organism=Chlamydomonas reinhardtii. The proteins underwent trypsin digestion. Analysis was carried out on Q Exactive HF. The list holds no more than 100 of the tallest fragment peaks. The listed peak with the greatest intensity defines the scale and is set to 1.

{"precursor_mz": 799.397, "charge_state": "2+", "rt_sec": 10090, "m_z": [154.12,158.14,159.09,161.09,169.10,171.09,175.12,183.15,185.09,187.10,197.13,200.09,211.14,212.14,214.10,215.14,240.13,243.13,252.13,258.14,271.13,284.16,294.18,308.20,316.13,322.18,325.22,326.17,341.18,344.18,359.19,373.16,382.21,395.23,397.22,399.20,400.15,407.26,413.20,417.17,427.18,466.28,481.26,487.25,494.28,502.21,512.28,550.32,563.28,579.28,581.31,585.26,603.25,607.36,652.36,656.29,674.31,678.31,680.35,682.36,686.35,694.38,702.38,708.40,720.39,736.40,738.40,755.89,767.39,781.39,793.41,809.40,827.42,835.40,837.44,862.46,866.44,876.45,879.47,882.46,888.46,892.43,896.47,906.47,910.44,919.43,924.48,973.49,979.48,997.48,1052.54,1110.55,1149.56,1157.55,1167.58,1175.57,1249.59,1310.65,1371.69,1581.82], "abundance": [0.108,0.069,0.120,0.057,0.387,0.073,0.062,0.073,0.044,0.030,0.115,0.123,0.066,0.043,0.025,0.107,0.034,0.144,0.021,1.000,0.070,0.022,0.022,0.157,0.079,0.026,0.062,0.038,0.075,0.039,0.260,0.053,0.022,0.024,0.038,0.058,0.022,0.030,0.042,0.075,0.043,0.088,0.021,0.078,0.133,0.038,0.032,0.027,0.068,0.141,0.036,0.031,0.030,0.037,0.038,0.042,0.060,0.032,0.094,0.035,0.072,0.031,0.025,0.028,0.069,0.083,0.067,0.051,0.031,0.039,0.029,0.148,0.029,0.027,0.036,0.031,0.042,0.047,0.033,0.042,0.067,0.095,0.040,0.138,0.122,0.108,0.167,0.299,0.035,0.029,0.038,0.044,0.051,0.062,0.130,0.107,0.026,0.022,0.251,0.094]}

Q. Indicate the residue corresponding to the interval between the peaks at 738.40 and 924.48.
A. Observed 186.08, residue mass 186.08, matched to tryptophan (W).

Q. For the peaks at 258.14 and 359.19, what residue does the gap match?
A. Subtraction gives 101.05, which matches the residue mass of threonine (T) (101.05).

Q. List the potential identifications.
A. {"LETSPPLWWETPAA": "firm"}

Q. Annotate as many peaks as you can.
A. 161.09 [y2]; 258.14 [y3]; 359.19 [y4]; 674.31 [y6]; 973.49 [y8]; 1167.58 [y10]; 243.13 [b2]; 344.18 [b3]; 738.40 [b7]; 924.48 [b8]; 1110.55 [b9]; 240.13 [y3-H2O]; 341.18 [y4-H2O]; 656.29 [y6-H2O]; 1052.54 [y9-H2O]; 1149.56 [y10-H2O]; 326.17 [b3-H2O]; 413.20 [b4-H2O]; 720.39 [b7-H2O]; 906.47 [b8-H2O]; 215.14 [a2]; 308.20 [int. PPL]; 395.23 [int. SPPL]; 397.22 [int. PLW]; 417.17 [int. WET]; 494.28 [int. PPLW]; 502.21 [int. WWE]; 603.25 [int. WWET]; 680.35 [int. PPLWW]; 809.40 [int. PPLWWE]; 159.09 [Imm-W]

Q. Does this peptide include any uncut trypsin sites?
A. No, none.